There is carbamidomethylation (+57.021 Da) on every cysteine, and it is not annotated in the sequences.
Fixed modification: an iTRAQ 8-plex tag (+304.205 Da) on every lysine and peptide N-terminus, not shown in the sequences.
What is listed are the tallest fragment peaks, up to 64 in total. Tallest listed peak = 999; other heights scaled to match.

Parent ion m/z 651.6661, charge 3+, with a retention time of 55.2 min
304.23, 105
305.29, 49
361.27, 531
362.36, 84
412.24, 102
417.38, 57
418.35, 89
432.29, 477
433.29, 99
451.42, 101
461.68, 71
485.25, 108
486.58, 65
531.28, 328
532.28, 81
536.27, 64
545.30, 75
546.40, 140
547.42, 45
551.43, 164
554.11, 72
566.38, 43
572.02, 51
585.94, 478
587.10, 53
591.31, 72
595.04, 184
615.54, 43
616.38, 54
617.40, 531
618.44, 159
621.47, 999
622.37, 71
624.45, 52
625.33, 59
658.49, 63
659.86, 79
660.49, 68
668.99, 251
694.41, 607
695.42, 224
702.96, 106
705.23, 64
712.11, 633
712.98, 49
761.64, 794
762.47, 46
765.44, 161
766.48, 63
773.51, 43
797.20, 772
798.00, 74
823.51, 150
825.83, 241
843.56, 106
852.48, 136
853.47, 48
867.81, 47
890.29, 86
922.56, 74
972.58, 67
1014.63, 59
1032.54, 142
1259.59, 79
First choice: LGAAPEEESAYVAGER (prob. 99%)
Modified residues: only the fixed ones | Elemental formula: C77[13C]7H133N22[15N]O30 | Precursor mass error: -1.5 ppm | Intensity explained: 81% | Bonds covered: 13 of 15 | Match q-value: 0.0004 | Measured neutral mass: 1951.976 Da | Order not fixed by the main ion series: G2-A3, P5-E6
Interpreted peaks:
304.23: y2+
361.27: y3+
362.36: y3+ isotope
418.35: b1+
432.29: y4+
433.29: y4+ isotope
531.28: y5+
532.28: y5+ isotope
546.40: b3+
547.42: b3+ isotope
551.43: b8++
585.94: b9-H2O++
595.04: b9++
617.40: b4+
618.44: b4+ isotope
621.47: b10-H2O++
659.86: y12-H2O++
668.99: y12++
694.41: y6+
695.42: y6+ isotope
702.96: b11-H2O++
712.11: b11++
761.64: b12++
765.44: y7+
766.48: y7+ isotope
797.20: b13++
825.83: b14++
843.56: b6+
852.48: y8+
853.47: y8+ isotope
890.29: b15++
972.58: b7+
1259.59: b10+

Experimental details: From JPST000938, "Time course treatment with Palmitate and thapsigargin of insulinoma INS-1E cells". The sample originates from Rattus rattus. Conditions of this sample: material: INS-1E insulinoma cells; strain: INS-1E. Proteins were cut into peptides with trypsin. Data were collected with CID fragmentation on LTQ Orbitrap Velos. Fragments were measured at unit resolution, so match them within 0.5 m/z.